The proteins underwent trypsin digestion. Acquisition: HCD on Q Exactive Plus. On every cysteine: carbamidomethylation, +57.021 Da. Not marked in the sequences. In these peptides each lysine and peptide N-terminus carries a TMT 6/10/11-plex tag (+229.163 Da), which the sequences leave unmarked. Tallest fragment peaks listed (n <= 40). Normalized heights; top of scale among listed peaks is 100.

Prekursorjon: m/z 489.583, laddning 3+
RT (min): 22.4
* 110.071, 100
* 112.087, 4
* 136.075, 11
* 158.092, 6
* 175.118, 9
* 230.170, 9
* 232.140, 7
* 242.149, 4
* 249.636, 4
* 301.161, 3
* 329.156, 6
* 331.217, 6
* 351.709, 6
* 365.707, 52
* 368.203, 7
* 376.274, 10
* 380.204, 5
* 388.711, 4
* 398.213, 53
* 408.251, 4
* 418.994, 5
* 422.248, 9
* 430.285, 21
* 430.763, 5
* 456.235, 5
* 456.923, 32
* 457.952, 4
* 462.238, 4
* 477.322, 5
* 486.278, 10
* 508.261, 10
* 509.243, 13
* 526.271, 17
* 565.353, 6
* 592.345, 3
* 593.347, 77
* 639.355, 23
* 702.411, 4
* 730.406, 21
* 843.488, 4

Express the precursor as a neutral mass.
1465.727 Da = 3 × (m/z − 1.00728).

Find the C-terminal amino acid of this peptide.
Residue: arginine (R).

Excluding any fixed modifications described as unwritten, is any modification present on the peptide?
Yes (phosphorylation on S8).

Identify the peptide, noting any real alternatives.
TVYHLQPS(+79.97)GR (99%)

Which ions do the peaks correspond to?
- imm(H), 110.071
- imm(R-NH3), 112.087
- imm(Y), 136.075
- y1-NH3, 158.092
- y1, 175.118
- cleaved tag, 230.170
- y2, 232.140
- internal LQ, 242.149
- y3-H3PO4, 301.161
- b1, 331.217
- b4^2, 365.707
- y7-H3PO4^2, 388.711
- y4-H3PO4, 398.213
- b5^2, 422.248
- b2, 430.285
- precursor-H3PO4^3, 456.923
- b6^2, 486.278
- y5-H3PO4, 526.271
- a3, 565.353
- b3, 593.347
- y6-H3PO4, 639.355
- a4, 702.411
- b4, 730.406
- b5, 843.488

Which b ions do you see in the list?
b1, b2, b3, b4, b5 and b6.

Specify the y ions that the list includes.
y1 and y2.

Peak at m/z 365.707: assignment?
The annotation at m/z 365.707 is b4^2, which stands for the first 4 residues (TVYH), charge 2+.